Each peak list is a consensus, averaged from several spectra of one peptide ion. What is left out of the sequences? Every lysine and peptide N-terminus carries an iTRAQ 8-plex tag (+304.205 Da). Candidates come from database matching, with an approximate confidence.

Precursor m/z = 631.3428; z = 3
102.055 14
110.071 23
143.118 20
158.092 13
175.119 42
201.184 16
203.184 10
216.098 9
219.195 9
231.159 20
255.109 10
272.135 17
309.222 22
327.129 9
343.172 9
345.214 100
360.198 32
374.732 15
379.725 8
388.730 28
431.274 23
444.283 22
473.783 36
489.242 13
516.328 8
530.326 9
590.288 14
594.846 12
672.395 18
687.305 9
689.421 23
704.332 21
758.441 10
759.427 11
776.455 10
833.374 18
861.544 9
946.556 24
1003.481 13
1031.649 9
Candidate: RLDSIGLENTEANR - almost certain
Intensity explained: 72%
Backbone bonds with an ion: 11 of 13
From protein: Fructose-bisphosphate aldolase 2, chloroplastic (FBA2, Q944G9)
Position in protein: 82-95
Explained peaks:
- b3++, 345.214
- y1+, 175.119
- b6++, 473.783
- y3+, 360.198
- b4++, 388.730
- b6+, 946.556
- b3+, 689.421
- y6+, 704.332
- b1++, 231.159
- y7+, 833.374
- b3-NH3+, 672.395
- y2-NH3+, 272.135
- y5+, 590.288
- Imm-E, 102.055
- y9+, 1003.481
- y1-NH3+, 158.092
- y4+, 489.242
- b8++, 594.846
- b4-NH3+, 759.427
- b4-H2O+, 758.441
- b4+, 776.455
- b7++, 530.326
- internal NT, 216.098
- y6-NH3+, 687.305
- y3-NH3+, 343.172
- b4-H2O++, 379.725

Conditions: Organism: Arabidopsis thaliana. For these spectra the fragmentation method was HCD.